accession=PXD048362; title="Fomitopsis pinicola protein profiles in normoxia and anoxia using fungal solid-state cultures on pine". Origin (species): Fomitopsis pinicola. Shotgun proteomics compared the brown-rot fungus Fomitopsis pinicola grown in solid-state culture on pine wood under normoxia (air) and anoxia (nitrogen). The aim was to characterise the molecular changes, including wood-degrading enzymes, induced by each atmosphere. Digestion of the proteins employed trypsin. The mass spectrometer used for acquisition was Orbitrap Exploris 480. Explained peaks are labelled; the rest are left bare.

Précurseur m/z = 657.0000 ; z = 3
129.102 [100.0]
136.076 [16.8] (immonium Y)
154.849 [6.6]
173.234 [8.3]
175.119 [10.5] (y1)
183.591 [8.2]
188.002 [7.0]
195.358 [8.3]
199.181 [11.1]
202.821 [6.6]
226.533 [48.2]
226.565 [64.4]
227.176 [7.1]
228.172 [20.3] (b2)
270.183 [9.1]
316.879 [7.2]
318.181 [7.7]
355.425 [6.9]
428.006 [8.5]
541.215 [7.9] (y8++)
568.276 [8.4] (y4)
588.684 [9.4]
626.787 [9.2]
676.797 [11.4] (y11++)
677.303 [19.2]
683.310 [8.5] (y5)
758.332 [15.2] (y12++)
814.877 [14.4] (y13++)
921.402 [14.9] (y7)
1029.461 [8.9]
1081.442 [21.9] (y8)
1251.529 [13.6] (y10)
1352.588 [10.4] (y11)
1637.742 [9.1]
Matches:
- VKILYTGIC[Carbamidomethyl]HTDEYTR, probability 99%
Modifications: carbamidomethylation on C9 | Molecular formula: C87H137N23O27S | Mass error: +0.3 ppm | Cleavages seen: 10 of 15 | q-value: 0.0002 | Order not shown by the fragments: V1-K2, G7-I8, H10-T11, E13-T15